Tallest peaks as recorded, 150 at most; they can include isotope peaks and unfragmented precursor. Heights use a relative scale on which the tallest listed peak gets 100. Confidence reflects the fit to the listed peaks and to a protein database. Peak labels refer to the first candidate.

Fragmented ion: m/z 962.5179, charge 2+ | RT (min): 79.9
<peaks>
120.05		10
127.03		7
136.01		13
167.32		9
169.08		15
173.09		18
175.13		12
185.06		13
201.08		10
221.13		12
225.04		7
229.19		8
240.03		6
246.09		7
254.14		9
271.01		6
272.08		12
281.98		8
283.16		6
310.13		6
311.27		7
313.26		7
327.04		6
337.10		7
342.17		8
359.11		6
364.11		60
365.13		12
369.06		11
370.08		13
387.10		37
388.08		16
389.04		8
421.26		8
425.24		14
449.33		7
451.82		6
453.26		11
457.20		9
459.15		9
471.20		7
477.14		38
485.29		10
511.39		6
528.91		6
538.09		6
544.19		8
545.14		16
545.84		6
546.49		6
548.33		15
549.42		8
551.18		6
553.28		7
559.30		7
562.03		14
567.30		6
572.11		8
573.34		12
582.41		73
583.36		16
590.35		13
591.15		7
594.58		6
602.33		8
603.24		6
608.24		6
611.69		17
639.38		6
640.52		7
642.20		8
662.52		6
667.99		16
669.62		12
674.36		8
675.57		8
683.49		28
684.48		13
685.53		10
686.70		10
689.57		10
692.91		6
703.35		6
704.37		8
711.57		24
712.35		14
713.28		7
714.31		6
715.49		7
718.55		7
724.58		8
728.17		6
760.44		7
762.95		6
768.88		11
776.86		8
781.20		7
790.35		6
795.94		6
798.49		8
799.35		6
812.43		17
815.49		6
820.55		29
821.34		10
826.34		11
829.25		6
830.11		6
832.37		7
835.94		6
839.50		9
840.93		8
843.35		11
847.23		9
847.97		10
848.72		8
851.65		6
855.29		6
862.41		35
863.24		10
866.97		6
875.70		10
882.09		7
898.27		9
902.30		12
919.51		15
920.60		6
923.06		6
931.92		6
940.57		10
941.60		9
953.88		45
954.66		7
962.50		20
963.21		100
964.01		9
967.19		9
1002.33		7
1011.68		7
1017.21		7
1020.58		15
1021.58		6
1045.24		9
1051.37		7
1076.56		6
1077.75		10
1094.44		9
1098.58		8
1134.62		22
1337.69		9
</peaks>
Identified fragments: 120.05: immonium F | 175.13: y_1 | 221.13: a_2 | 364.11: b_3 | 365.13: b_3 M+1 | 449.33: a_4 | 459.15: b_4-18 | 477.14: b_4 | 485.29: y_5 | 582.41: y_6 | 583.36: y_6 M+1 | 590.35: b_5 | 683.49: y_7 | 684.48: y_7 M+1 | 703.35: b_6 | 790.35: b_7 | 820.55: y_8 | 919.51: y_9 | 920.60: y_9 M+1 | 953.88: precursor-18^2+ | 1020.58: y_10 | 1021.58: y_10 M+1 | 1076.56: a_11 | 1077.75: y_11 | 1134.62: y_12
ID: TFDLLLSGGTVHTPGGPVR, very strong, 99%
Chemical formula: C86H138N24O26
Error: -0.1 ppm
Intensity explained: 28%
Cleavages seen: 13 of 18
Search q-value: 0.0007
Order not shown by the fragments: T1-D3, G15-V18

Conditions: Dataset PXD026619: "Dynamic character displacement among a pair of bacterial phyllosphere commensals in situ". Species in the dataset: Rhizobium sp. Leaf68 and Sphingomonas sp. Leaf257. Digested with trypsin. Recorded with HCD fragmentation (instrument: Orbitrap Fusion). Fragment m/z values are accurate only to about 0.5.